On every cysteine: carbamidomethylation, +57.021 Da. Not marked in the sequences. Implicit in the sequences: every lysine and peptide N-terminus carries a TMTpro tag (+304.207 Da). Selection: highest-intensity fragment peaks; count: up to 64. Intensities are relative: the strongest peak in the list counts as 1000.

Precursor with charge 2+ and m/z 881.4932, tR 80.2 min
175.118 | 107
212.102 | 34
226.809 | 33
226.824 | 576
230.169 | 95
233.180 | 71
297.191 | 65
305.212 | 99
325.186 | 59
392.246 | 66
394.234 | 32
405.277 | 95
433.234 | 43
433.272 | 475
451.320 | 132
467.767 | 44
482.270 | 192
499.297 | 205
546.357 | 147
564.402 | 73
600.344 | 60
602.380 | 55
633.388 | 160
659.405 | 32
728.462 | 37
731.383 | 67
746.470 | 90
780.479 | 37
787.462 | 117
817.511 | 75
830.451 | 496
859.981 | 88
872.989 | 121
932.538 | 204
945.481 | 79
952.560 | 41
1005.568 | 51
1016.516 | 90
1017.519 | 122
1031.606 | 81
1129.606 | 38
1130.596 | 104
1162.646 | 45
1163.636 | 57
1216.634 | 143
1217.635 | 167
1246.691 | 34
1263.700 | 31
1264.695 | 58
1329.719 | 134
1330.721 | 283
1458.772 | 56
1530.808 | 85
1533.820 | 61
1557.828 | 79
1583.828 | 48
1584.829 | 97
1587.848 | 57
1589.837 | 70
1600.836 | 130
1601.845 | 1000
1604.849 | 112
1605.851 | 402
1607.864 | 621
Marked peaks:
175.12 y1 +R
499.30 y5
600.34 y6 +T
731.38 y7 +M
830.45 y8 +V
945.48 y9 +D
1016.52 y10 +A
1129.61 y11 +I
1216.63 y12 +S
1329.72 y13 +L
433.27 b1 +Q
546.36 b2 +L
633.39 b3 +S
746.47 b4 +I
817.51 b5 +A
932.54 b6 +D
1031.61 b7 +V
1162.65 b8 +M
1263.70 b9 +T
482.27 y5-NH3
728.46 b4-H2O
405.28 a1
872.99 precursor-NH3^2
212.10 int(PGG)
325.19 int(PGGI)
305.21 intact tag
1217.64 y12 isotope
Leading candidate: QLSIADVMTPGGIR
Certainty: 0.99
Close rivals: -
Modified residues: only the fixed ones; Formula: C70[13C]7H133N19[15N]2O23S; Mass error: -3.5 ppm; Order not shown by the fragments: P10-I13
Likely interfering peptide: SPLGQFAQLGGTQTTATDLK/3 at m/z 881.49, with y1 451.32, y2 564.40, b3 602.38, b4 659.41, y4 780.48, b5 787.46, y6 952.56, b7 1005.57

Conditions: The peptides come from proteins digested with trypsin. Instrument used: Orbitrap Fusion Lumos.